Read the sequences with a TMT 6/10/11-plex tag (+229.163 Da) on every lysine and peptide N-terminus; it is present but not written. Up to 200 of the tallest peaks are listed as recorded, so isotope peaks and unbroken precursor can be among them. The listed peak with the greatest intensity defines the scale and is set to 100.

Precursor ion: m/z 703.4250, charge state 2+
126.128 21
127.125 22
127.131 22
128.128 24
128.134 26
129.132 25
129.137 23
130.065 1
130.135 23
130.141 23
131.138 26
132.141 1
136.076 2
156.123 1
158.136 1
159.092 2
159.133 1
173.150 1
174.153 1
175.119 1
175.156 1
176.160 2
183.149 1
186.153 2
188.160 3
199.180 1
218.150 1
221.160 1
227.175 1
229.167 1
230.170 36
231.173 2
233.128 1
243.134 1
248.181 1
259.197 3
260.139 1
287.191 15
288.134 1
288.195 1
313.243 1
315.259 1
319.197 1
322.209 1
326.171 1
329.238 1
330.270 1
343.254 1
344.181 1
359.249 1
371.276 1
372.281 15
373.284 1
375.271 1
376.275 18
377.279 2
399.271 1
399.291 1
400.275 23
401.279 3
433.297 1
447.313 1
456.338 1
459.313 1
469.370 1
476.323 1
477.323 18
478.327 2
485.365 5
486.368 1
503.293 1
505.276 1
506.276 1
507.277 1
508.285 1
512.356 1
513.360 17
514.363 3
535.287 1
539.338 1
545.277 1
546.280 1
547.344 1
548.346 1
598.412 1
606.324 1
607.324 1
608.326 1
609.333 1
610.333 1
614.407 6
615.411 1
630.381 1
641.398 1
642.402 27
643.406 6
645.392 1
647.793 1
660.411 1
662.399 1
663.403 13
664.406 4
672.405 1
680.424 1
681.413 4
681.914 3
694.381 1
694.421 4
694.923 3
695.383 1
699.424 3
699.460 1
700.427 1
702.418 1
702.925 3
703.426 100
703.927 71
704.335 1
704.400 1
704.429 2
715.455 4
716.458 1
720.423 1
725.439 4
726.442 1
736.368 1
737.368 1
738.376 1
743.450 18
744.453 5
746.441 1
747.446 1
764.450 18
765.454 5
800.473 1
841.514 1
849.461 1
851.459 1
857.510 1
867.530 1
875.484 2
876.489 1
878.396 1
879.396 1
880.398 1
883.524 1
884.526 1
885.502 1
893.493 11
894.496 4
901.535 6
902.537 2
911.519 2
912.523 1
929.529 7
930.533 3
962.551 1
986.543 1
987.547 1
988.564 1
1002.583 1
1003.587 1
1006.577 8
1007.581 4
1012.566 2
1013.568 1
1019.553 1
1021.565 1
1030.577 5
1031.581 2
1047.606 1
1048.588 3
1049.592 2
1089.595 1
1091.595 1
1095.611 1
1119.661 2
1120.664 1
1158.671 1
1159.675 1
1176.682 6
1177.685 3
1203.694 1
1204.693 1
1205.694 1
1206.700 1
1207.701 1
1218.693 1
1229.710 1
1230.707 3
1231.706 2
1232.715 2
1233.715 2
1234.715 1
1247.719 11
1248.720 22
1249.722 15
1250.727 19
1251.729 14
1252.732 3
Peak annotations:
376.275 y1 +K
477.323 y2 +T
663.403 y3 +W
764.450 y4 +T
893.493 y5 +E
1006.577 y6 +L
1119.661 y7 +L
287.191 b1 +G
400.275 b2 +L
513.360 b3 +L
642.402 b4 +E
743.450 b5 +T
929.529 b6 +W
1030.577 b7 +T
359.249 y1-NH3
459.313 y2-H2O
645.392 y3-H2O
746.441 y4-H2O
875.484 y5-H2O
988.564 y6-H2O
725.439 b5-H2O
911.519 b6-H2O
1012.566 b7-H2O
259.197 a1
372.281 a2
485.365 a3
614.407 a4
715.455 a5
901.535 a6
1002.583 a7
694.421 prec-H2O++
703.426 prec++
199.180 internal LL-CO
227.175 internal LL
243.134 internal LE
260.139 internal TW-CO
288.134 internal TW
326.171 internal LET-H2O
344.181 internal LET
159.092 imm(W)
230.170 intact tag
126.128 reporter
127.125 reporter
127.131 reporter
128.128 reporter
128.134 reporter
129.132 reporter
129.137 reporter
130.135 reporter
130.141 reporter
131.138 reporter
132.141 reporter isotope
231.173 intact tag isotope
288.195 b1 isotope
373.284 a2 isotope
377.279 y1 isotope
401.279 b2 isotope
478.327 y2 isotope
486.368 a3 isotope
514.363 b3 isotope
615.411 a4 isotope
643.406 b4 isotope
664.406 y3 isotope
694.923 prec-H2O++ isotope
703.927 prec++ isotope
704.429 prec++ 2nd isotope
716.458 a5 isotope
726.442 b5-H2O isotope
744.453 b5 isotope
747.446 y4-H2O isotope
765.454 y4 isotope
876.489 y5-H2O isotope
894.496 y5 isotope
902.537 a6 isotope
912.523 b6-H2O isotope
930.533 b6 isotope
1003.587 a7 isotope
1007.581 y6 isotope
1013.568 b7-H2O isotope
1031.581 b7 isotope
1120.664 y7 isotope
Call: GLLETWTK - 0.99
PTMs: only the fixed ones
Molecular formula: C60[13C]8H110N12[15N]2O17
Monoisotopic mass: 1404.8382 Da
Precursor error: -2.0 ppm
Matched intensity: 81%
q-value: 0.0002
Protein: Phosphotransferase (Hex-A, Q9W330)
Location: 237-244
Species: Drosophila melanogaster
Observed mass: 1404.835 Da
Order taken from the database: none

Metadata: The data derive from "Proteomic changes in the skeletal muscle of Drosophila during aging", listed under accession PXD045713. The biological source of the sample is Drosophila melanogaster. Experimental condition: run type: fraction series; strain: w1118; material: thorax (skeletal muscle), male; mixed conditions: age 1 week and 8 weeks; fraction: 8. The protein sample was treated with trypsin for digestion. The instrument in this experiment was Orbitrap Fusion; ions were fragmented by HCD.